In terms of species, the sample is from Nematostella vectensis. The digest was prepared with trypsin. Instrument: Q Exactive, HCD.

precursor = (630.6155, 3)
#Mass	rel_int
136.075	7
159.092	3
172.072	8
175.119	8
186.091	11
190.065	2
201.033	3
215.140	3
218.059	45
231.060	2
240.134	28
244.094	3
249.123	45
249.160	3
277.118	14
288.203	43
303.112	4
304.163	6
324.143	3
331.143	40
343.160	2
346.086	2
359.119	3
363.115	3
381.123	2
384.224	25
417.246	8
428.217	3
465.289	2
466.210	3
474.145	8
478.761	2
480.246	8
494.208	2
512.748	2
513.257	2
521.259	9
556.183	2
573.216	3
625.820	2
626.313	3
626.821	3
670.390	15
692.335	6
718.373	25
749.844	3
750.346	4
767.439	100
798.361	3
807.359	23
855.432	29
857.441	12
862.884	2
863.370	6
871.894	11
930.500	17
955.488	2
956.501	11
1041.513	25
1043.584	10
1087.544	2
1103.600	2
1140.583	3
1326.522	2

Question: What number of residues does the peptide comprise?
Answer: It has 15 residues.

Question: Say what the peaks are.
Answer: 159.092 imm(W); 175.119 y1; 249.123 a2; 277.118 b2; 288.203 y2; 343.160 internal DQV; 346.086 internal DDD; 359.119 internal DDQ; 417.246 y3; 428.217 y7^2+; 474.145 internal DDDQ; 512.748 y8-NH3^2+; 521.259 y8^2+; 625.820 y10-H2O^2+; 626.313 y10-NH3^2+; 692.335 y11^2+; 718.373 y6; 749.844 y12^2+; 750.346 y12^2+ M+1; 798.361 y13-H2O^2+; 807.359 y13^2+; 855.432 y7; 862.884 y14-H2O^2+; 863.370 y14-NH3^2+; 871.894 y14^2+; 1041.513 y8; 1140.583 y9

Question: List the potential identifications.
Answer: FEDDDQVWHSVDEIR - secure
Looks chimeric with: GC(+57.02)LYPPLGDIR, 2+, precursor 630.82. Ions: 218.059 b2; 331.143 b3; 494.208 b4; 670.390 y6; 767.439 y7; 930.500 y8; 1043.584 y9